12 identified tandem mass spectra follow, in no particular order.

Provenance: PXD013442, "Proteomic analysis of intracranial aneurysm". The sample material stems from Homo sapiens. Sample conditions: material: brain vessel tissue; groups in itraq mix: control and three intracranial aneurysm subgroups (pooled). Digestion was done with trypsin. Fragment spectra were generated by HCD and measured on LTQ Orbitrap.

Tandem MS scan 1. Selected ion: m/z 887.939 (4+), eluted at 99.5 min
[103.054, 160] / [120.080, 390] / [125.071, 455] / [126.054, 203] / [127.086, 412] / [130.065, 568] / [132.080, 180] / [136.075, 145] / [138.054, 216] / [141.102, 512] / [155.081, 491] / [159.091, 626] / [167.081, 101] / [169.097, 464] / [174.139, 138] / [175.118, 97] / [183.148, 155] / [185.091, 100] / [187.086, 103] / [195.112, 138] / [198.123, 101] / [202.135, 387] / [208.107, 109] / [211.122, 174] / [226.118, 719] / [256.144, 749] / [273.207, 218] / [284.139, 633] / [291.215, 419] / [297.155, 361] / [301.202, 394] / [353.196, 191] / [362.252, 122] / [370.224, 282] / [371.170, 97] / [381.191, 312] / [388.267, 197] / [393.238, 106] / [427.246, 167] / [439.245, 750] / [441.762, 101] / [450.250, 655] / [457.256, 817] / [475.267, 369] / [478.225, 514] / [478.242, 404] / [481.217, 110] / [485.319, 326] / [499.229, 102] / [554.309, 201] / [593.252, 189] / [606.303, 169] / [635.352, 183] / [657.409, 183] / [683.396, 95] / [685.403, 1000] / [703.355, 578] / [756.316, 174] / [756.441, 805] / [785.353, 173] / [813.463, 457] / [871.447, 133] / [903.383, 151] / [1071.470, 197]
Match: (itraq4)-GVSSPIAGPAQPPPWPQPAPWSQPAFYDSSER
Est. probability: 90%
Other contenders: nothing close
Calculated mass: 3547.7283 Da
Ions assigned:
b6 685.40
b4-H2O 457.26
b7 756.44
int AGP 226.12
W immonium 159.09
int PPPWPQ 703.36
y4 478.23
b8 813.46
int PPPW 478.24
b2 301.20
F immonium 120.08
b1 202.14
b4 475.27
int PAQ 297.16
int PPW 381.19
b3-H2O 370.22
a2 273.21
b5-H2O 554.31
y9 1071.47
y5 593.25
a6 657.41
y6 756.32
y13^2+ 785.35
int PPWPQ 606.30
y7 903.38
Y immonium 136.08
a1 174.14
int PWSQ 499.23
int PWS 371.17
y1 175.12

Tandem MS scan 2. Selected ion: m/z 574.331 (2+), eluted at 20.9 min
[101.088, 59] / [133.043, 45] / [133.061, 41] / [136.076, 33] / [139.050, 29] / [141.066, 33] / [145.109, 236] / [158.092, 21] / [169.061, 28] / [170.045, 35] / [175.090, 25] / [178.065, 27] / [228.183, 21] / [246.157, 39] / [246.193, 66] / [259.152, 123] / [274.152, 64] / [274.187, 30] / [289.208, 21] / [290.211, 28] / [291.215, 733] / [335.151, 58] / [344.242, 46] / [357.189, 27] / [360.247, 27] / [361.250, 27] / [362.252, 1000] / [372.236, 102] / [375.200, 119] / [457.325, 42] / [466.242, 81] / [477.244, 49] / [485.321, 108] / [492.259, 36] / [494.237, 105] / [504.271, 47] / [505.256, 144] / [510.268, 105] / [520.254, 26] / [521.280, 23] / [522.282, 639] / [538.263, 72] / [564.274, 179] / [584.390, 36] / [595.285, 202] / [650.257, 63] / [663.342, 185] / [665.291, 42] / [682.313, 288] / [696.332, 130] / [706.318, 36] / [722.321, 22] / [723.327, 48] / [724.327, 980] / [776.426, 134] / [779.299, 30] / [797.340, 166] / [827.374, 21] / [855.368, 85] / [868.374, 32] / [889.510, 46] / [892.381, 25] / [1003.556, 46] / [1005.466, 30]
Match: (itraq4)-NILVSSAGSR
Est. probability: 90%
Other contenders: nothing close
Calculated mass: 1146.6479 Da
Ions assigned:
tag ion 145.11
y7 663.34
y6 564.27
y8 776.43
b1 259.15
b3 485.32
b2 372.24
y5 477.24
y9 889.51
a2 344.24
a3 457.33
b4 584.39
y1-NH3 158.09

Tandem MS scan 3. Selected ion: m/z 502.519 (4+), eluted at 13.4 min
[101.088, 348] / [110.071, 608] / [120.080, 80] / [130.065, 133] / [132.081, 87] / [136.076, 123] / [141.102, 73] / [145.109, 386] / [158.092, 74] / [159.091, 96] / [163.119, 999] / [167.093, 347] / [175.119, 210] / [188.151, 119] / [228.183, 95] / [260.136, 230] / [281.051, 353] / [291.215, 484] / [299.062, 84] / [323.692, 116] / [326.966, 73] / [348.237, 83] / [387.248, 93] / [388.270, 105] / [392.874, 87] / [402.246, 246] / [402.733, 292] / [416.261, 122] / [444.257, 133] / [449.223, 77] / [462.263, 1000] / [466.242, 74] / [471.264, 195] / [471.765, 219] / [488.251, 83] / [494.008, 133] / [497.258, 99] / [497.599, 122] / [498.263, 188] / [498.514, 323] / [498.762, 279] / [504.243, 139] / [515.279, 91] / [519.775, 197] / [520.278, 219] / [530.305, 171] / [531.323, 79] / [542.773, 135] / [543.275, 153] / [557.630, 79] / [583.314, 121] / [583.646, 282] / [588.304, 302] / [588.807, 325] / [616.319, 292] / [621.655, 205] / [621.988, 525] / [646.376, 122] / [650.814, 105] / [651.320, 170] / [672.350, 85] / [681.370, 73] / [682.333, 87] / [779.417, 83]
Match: (itraq4)-DK(itraq4)NWHDK(itraq4)GQQYR
Est. probability: 99%
Other contenders: nothing close
Calculated mass: 2006.0448 Da
Ions assigned:
y6^2+ 462.26
H immonium 110.07
tag ion 145.11
y8^2+ M+1 588.81
precursor-NH3^4+ M+1 498.51
y8^2+ 588.30
precursor-NH3^4+ M+2 498.76
b1 260.14
y7^2+ M+1 520.28
y1 175.12
y7^2+ 519.78
precursor-NH3^4+ 498.26
y5 651.32
b6^2+ M+1 543.28
b6^2+ 542.77
Y immonium 136.08
b3 646.38
y11^3+ 583.31
b3^2+ 323.69
W immonium 159.09
y1-NH3 158.09
y3 466.24

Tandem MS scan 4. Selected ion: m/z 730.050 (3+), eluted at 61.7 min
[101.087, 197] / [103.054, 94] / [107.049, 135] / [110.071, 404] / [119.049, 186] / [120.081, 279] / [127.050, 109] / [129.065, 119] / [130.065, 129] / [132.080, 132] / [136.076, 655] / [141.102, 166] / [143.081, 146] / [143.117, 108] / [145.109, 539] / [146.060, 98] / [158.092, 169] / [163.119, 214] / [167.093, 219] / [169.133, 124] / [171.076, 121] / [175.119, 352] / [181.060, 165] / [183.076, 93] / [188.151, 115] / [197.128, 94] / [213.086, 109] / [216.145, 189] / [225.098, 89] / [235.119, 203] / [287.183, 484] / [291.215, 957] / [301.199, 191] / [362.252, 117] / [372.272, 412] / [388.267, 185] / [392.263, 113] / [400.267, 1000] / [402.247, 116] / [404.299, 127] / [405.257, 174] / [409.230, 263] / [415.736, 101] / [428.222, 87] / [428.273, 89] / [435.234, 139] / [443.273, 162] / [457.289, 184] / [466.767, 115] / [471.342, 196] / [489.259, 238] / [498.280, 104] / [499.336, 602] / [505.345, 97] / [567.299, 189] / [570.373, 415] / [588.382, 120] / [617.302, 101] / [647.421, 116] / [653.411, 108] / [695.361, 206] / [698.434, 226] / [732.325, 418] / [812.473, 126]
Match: (itraq4)-AALVAQNYINYQQGTPHR
Est. probability: 99%
Other contenders: nothing close
Calculated mass: 2187.1307 Da
Ions assigned:
b3 400.27
Y immonium 136.08
b4 499.34
tag ion 145.11
b2 287.18
b5 570.37
a3 372.27
H immonium 110.07
y1 175.12
y3 409.23
b6 698.43
y6 695.36
int PH 235.12
a4 471.34
y5 567.30
b1 216.15
y1-NH3 158.09
b7 812.47
a1 188.15

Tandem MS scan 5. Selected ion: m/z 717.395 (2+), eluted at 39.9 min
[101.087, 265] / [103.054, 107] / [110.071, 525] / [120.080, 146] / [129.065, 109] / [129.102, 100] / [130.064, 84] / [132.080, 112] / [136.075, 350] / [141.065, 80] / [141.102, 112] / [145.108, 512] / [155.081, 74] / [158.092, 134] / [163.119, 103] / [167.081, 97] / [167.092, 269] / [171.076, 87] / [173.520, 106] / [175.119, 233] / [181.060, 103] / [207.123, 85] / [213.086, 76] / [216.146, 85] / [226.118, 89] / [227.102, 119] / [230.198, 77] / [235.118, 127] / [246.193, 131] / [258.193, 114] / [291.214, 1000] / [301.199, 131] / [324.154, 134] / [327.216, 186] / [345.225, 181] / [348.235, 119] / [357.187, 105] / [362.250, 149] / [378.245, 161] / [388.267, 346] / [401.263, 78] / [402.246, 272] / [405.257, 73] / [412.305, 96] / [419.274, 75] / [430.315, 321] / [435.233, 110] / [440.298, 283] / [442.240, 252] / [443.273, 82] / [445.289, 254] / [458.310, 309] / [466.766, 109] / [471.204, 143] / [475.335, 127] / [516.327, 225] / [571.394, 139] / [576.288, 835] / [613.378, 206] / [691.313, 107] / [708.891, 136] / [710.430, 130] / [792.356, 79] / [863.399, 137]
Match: (itraq4)-LSIIATDHTYR
Est. probability: 99%
Other contenders: nothing close
Calculated mass: 1432.7796 Da
Ions assigned:
y4 576.29
H immonium 110.07
tag ion 145.11
Y immonium 136.08
a3 430.32
b3 458.31
b3-H2O 440.30
y1 175.12
b2-H2O 327.22
b2 345.23
b4 571.39
y7 863.40
y1-NH3 158.09
b1 258.19
y5 691.31
y6 792.36
a1 230.20

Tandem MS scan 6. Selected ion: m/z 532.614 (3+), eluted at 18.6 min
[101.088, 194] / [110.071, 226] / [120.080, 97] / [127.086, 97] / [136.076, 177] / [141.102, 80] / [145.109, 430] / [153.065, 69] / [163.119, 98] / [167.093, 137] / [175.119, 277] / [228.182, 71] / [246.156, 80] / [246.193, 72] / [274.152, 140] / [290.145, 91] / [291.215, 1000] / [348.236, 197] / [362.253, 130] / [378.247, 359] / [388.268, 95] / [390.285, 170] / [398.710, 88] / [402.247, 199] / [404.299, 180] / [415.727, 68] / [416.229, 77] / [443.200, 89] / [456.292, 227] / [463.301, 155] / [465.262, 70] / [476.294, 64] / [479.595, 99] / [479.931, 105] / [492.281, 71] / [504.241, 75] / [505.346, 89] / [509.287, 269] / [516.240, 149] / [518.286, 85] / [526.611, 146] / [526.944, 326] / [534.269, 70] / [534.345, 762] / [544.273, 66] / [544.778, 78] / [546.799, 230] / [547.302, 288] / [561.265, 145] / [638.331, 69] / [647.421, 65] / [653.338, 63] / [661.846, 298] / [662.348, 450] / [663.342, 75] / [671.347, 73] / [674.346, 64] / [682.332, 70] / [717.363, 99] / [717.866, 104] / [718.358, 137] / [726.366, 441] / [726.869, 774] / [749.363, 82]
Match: (itraq4)-ETEGLRQEMSK(itraq4)
Est. probability: 99%
Other contenders: nothing close
Calculated mass: 1594.8228 Da
Ions assigned:
y1 291.22
y10^2+ M+1 662.35
tag ion 145.11
y2 378.25
precursor-NH3^3+ 526.94
y10^2+ 661.85
y8^2+ M+1 547.30
y3 509.29
y8^2+ 546.80
precursor-H2O^3+ 526.61
b4 561.27
b1 274.15
y7^2+ 518.29
y5-NH3 749.36
a1 246.16
b8^2+ M+1 544.78
b3 504.24
y4 638.33
b6^2+ 415.73
b8^2+ 544.27
b5 674.35
y10-NH3^2+ 653.34

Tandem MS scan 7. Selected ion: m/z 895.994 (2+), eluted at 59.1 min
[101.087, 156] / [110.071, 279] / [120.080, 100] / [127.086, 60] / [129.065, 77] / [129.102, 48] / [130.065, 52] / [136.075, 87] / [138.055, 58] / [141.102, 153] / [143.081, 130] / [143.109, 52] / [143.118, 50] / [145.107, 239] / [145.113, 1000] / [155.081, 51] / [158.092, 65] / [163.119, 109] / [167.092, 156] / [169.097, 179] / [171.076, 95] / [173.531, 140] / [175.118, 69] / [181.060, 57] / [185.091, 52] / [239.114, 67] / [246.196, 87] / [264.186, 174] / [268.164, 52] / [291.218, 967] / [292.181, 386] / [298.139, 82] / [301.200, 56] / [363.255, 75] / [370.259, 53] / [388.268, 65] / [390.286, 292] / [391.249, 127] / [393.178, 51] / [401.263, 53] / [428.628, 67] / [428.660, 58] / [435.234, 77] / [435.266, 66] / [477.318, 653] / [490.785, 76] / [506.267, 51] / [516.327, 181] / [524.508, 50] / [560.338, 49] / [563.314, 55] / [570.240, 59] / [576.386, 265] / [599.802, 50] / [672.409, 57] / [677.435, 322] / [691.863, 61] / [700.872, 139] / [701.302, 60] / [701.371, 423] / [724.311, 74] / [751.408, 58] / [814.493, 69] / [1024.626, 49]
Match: (itraq4)-FVPAEMGTHTVSVK(itraq4)
Est. probability: 99%
Other contenders: nothing close
Calculated mass: 1789.9640 Da
Ions assigned:
y1 291.22
y3 477.32
b1 292.18
y5 677.44
y2 390.29
H immonium 110.07
y4 576.39
int PA 169.10
a1 264.19
int PA-CO 141.10
y12^2+ 700.87
b2 391.25
F immonium 120.08
int PAE 298.14
a2 363.26
y6 814.49
int TH 239.11
y12-H2O^2+ 691.86

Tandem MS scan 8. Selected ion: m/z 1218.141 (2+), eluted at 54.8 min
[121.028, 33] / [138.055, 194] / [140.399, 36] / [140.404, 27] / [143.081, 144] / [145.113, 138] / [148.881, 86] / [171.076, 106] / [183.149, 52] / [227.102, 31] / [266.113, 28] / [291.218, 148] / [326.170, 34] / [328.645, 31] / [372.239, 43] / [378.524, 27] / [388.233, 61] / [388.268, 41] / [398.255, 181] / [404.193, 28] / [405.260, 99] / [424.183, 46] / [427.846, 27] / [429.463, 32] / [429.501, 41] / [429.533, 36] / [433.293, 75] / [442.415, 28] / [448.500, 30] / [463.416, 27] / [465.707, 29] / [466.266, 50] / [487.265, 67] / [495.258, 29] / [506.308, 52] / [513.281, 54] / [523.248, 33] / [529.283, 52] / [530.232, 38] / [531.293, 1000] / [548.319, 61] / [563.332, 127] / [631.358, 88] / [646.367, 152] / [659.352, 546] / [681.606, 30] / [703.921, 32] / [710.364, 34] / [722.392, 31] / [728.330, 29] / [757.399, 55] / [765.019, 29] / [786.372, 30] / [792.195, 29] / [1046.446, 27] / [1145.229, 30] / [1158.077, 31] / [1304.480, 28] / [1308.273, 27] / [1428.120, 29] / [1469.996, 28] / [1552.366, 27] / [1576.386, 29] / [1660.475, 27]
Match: (itraq4)-LGTDQPLDQATISLQM(ox)GTNK(itraq4)
Est. probability: 90%
Other contenders: nothing close
Calculated mass: 2434.2617 Da
Ions assigned:
b4 531.29
b5 659.35
b3-H2O 398.26
y5-CH4SO 646.37
y1 291.22
y4 563.33
y2 405.26
a5 631.36
y2-NH3 388.23
b4-H2O 513.28
y3 506.31
a3 388.27
int PLD 326.17
y5 710.36

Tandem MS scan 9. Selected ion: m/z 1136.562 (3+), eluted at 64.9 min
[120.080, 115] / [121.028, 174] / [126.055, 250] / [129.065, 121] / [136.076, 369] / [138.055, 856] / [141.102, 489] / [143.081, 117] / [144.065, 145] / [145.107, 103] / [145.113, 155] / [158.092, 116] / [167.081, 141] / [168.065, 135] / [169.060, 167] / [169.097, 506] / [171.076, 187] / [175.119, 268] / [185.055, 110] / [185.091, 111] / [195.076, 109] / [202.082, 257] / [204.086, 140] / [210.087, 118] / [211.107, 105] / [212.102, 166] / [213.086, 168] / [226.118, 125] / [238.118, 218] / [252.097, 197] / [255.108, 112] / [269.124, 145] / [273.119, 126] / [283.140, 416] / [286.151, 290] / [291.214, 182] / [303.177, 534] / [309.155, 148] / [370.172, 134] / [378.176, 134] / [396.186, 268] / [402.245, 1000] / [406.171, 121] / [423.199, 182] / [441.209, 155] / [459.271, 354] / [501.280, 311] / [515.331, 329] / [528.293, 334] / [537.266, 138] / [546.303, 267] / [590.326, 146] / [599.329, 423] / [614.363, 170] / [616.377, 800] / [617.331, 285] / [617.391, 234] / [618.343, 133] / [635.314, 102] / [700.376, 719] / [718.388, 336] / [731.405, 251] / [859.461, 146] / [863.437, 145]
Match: (itraq4)-ISNSATYSGSVAPANSALGQTQPSDQDTLVQR
Est. probability: 90%
Other contenders: nothing close
Calculated mass: 3406.6723 Da
Ions assigned:
y3 402.25
y5 616.38
b6-H2O 700.38
y2 303.18
int AP 169.10
int AP-CO 141.10
b5-H2O 599.33
int PAN 283.14
Y immonium 136.08
b3 459.27
b6 718.39
b4-H2O 528.29
y4 515.33
y2-NH3 286.15
b5 617.33
y1 175.12
b4 546.30
int SN 202.08
y6 731.41
int PANSA 441.21
y7 859.46
b7-H2O 863.44
int PS-H2O 167.08
int PANS 370.17
int NSA 273.12
int QP 226.12
y1-NH3 158.09
int NSA-H2O 255.11
int PS 185.09
tag ion 145.11
y11-NH3^2+ 635.31

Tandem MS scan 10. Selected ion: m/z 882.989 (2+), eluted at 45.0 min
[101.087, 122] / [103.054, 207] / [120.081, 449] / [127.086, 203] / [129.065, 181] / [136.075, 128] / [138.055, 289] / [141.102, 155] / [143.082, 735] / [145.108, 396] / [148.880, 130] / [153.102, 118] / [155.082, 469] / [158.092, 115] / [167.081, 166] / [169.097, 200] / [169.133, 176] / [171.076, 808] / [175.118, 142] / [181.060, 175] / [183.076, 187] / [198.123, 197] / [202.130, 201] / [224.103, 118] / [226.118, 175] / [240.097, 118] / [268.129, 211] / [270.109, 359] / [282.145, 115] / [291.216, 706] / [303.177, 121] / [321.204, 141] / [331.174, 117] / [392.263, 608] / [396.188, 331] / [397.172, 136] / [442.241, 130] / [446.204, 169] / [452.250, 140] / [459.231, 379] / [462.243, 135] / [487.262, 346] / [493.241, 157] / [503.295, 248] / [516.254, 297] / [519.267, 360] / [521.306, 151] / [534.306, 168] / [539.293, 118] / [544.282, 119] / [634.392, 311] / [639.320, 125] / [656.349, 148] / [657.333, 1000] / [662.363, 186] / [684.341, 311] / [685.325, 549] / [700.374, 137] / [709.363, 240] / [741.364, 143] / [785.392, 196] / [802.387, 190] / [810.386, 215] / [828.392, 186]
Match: (itraq4)-FLEQQNQVLETK(itraq4)
Est. probability: 99%
Other contenders: nothing close
Calculated mass: 1763.9661 Da
Ions assigned:
y1 291.22
y2 392.26
F immonium 120.08
tag ion 145.11
y4 634.39
y3-H2O 503.30
b4 662.36
b3 534.31
y3 521.31

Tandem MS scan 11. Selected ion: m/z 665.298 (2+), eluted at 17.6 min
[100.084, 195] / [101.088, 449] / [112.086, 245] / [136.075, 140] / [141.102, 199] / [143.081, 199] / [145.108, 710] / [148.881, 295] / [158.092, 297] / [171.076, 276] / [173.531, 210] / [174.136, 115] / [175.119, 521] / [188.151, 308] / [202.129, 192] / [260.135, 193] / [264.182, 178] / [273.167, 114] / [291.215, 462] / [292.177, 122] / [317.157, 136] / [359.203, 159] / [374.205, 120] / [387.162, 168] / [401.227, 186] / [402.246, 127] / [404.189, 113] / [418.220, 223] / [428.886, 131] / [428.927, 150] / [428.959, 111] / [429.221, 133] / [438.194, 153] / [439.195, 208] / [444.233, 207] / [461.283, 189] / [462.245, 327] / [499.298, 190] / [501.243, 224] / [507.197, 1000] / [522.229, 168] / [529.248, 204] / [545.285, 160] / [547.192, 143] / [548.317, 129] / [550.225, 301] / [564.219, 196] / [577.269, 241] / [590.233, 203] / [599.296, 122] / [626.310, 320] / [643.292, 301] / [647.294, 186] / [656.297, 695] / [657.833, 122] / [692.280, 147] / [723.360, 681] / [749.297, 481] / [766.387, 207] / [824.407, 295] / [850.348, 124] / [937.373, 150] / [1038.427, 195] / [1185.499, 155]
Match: (itraq4)-FTSTGQC(cam)NDR
Est. probability: 99%
Other contenders: nothing close
Calculated mass: 1328.5901 Da
Ions assigned:
tag ion 145.11
precursor-H2O^2+ 656.30
y1 175.12
y6 749.30
b3-H2O 462.25
y1-NH3 158.09
R-NH3 immonium 112.09
b6 766.39
y4 564.22
y9 1038.43
a1 264.18
y3-NH3 387.16
y8 937.37
y5 692.28
y4-NH3 547.19
y7 850.35
b1 292.18
y3 404.19

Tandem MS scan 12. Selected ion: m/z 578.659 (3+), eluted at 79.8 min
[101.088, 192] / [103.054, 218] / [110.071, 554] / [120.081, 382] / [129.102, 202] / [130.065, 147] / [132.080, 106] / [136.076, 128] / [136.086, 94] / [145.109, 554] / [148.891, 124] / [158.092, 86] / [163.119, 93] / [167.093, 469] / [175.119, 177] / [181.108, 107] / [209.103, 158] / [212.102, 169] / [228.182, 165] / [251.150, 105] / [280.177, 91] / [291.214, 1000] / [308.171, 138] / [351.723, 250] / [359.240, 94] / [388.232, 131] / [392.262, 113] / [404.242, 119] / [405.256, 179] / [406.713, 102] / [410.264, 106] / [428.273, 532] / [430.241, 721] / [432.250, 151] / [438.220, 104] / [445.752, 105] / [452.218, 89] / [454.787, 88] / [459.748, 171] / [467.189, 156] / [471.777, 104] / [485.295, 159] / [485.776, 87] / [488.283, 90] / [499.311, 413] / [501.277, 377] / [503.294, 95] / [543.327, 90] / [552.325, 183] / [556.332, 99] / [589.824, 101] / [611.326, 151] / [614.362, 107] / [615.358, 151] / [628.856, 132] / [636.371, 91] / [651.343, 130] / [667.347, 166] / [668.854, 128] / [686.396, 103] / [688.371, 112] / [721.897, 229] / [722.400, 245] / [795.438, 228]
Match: (itraq4)-FWGK(itraq4)YLYEIAR
Est. probability: 90%
Other contenders: nothing close
Calculated mass: 1732.9544 Da
Ions assigned:
tag ion 145.11
F immonium 120.08
y10^2+ M+1 722.40
y10^2+ 721.90
y1 175.12
y9^2+ 628.86
y5 651.34
Y immonium 136.08
b4^2+ 404.24
b8^2+ 688.37
y3 359.24
y4 488.28
b5^2+ 485.78
y1-NH3 158.09